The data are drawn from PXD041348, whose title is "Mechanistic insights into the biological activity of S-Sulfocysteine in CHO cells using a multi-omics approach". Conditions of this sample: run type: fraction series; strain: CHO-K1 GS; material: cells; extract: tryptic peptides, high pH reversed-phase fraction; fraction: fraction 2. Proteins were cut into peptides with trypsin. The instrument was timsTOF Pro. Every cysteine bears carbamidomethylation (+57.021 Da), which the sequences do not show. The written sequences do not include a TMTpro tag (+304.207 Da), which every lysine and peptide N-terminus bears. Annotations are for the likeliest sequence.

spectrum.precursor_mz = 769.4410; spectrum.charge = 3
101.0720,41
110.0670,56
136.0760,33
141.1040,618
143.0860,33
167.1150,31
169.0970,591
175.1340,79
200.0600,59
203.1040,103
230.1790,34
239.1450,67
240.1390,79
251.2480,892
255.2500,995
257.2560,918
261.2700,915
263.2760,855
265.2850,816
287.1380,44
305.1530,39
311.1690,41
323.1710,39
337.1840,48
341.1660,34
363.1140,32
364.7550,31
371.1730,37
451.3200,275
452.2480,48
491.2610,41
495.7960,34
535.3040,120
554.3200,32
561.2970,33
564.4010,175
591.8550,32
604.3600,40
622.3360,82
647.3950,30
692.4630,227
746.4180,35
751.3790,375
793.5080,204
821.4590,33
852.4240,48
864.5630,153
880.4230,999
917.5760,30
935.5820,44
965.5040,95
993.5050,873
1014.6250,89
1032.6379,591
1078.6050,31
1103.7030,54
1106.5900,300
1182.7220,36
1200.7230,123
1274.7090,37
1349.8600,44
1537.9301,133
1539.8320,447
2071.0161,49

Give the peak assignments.
ion	m/z
y(1) +K	451.3200
y(2) +I	564.4010
y(3) +Q	692.4630
y(4) +T	793.5080
y(6) +AA	935.5820
y(7) +P	1032.6379
y(9) +PA	1200.7230
b(2) +ET	535.3040
b(3) +S	622.3360
b(4) +E	751.3790
b(5) +E	880.4230
b(6) +L	993.5050
b(7) +L	1106.5900
y(6)-H2O	917.5760
y(7)-H2O	1014.6250
y(9)-H2O	1182.7220
y(12)-H2O	1537.9301
a(5)	852.4240
a(6)	965.5040
internal APAA	311.1690
internal PAPA	337.1840
imm Q	101.0720

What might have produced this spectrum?
ETSEELLPAPAATQIK
How sure: confident
Runners-up: none in contention

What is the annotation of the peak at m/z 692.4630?
At m/z 692.4630: y(3), corresponding to the last 3 residues (QIK), charge 1+.

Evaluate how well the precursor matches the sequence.
m/z calculated: 769.4415. Resulting error: -0.6 ppm.